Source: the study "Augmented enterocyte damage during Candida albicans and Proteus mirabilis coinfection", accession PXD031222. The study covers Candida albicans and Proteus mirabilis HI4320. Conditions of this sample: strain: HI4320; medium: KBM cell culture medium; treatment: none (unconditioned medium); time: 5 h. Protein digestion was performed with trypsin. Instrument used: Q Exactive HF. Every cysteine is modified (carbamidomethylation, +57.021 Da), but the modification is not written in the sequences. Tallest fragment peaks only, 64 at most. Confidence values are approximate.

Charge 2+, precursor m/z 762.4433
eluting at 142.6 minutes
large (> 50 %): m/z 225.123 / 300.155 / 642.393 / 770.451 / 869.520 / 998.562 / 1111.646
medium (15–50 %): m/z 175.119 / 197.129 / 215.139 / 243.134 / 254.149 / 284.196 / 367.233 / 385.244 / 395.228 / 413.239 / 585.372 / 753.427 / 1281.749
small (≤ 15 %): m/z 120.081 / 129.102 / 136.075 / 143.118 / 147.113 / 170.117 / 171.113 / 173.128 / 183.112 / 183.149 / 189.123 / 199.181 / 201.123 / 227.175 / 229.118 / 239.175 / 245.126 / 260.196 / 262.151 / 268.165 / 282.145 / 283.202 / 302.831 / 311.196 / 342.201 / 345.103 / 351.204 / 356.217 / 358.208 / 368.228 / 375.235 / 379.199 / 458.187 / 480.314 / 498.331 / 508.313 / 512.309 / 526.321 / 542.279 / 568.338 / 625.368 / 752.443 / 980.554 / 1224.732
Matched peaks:
ion	m/z
y1 +R	175.12
y2 +S	262.15
y3 +L	375.24
y5 +PI	585.37
y6 +G	642.39
y7 +Q	770.45
y8 +V	869.52
y9 +E	998.56
y10 +I	1111.65
y11 +L	1224.73
y12 +G	1281.75
b2 +EL	243.13
b3 +G	300.16
b4 +L	413.24
b5 +I	526.32
y2-NH3	245.13
y3-NH3	358.21
y6-NH3	625.37
y7-H2O	752.44
y9-H2O	980.55
b2-H2O	225.12
b3-H2O	282.15
b4-H2O	395.23
b5-H2O	508.31
a2	215.14
a4	385.24
a5	498.33
int. LG-CO	143.12
int. LG	171.11
int. LS-CO	173.13
int. LS-H2O	183.11
int. LI-CO	199.18
int. LS	201.12
int. LI	227.18
int. EV	229.12
int. GPI	268.17
int. LGL	284.20
int. IEV	342.20
int. LIE	356.22
Assignment: ELGLIEVQGPILSR
Confidence: near certain, 99%
Modifications: none
Calculated monoisotopic mass: 1522.8719 Da
Share of listed intensity explained: 81%
Backbone bonds with an ion: 11 of 13
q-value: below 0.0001
Source protein: Aspartate--ammonia ligase (asnA, B4F0D5)
Position in protein: 26-39
Taxon: Proteus mirabilis
Precursor neutral mass: 1522.872 Da
Order not shown by the fragments: E1-L2, P10-I11